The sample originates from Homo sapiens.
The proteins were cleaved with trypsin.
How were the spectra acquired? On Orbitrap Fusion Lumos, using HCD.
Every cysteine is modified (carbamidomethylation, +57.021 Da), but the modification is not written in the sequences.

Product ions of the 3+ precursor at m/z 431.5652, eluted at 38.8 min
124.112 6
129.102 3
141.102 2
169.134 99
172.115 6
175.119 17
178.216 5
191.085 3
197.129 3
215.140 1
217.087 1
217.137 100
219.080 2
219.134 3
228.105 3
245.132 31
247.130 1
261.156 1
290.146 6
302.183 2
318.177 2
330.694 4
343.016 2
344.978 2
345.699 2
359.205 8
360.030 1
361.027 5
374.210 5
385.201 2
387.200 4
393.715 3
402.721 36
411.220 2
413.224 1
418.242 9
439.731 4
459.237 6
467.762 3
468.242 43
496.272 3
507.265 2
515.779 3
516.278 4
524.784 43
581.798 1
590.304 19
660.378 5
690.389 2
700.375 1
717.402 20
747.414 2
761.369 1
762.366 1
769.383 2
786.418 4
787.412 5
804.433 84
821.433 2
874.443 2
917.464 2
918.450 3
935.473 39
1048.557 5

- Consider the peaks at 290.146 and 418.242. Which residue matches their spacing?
  The gap is 128.096, which matches lysine (K), residue mass 128.095.

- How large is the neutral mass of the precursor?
  It comes to 1291.674 Da, via (m/z − 1.00728) × 3.

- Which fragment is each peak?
  m/z 175.119: y1
m/z 191.085: internal-MS-CO
m/z 217.137: a2
m/z 219.080: internal-MS
m/z 245.132: b2
m/z 290.146: y2
m/z 330.694: y4²⁺
m/z 359.205: y5²⁺
m/z 387.200: internal-SGK[+114.0429]
m/z 393.715: y6-H2O²⁺
m/z 402.721: y6²⁺
m/z 418.242: y3
m/z 459.237: y7-H2O²⁺
m/z 468.242: y7²⁺
m/z 515.779: y8-H2O²⁺
m/z 516.278: y8-H2O²⁺ 13C
m/z 524.784: y8²⁺
m/z 590.304: y9²⁺
m/z 660.378: y4
m/z 700.375: y5-NH3
m/z 717.402: y5
m/z 786.418: y6-H2O
m/z 787.412: y6-NH3
m/z 804.433: y6
m/z 917.464: y7-H2O
m/z 918.450: y7-NH3
m/z 935.473: y7
m/z 1048.557: y8

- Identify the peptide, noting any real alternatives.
  LMLMSGK[+114.0429]KDR, high, 98%